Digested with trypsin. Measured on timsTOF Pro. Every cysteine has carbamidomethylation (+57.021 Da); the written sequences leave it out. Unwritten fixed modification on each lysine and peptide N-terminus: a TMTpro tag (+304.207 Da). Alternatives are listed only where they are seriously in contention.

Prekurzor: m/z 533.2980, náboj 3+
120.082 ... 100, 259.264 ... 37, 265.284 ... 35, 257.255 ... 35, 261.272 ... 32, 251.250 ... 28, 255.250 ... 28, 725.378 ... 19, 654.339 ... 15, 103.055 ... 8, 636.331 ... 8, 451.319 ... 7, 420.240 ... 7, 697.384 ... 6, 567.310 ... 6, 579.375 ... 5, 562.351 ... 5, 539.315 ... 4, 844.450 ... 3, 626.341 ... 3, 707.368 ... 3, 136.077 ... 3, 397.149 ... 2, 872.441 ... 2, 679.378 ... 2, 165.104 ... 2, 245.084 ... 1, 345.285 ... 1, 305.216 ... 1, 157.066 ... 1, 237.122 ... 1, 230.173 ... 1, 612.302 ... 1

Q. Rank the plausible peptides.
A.
1. DFSAFFQK, probability 0.99

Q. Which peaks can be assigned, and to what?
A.
120.08: imm. F
305.22: tag ion
420.24: b1
451.32: y1
539.32: a2
562.35: y2-NH3
567.31: b2
579.38: y2
626.34: a3
636.33: b3-H2O
654.34: b3
697.38: a4
707.37: b4-H2O
725.38: b4
844.45: a5
872.44: b5

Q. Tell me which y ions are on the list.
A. y1 and y2.

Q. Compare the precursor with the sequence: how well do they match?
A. m/z (calc) = 533.3005; error = -4.7 ppm.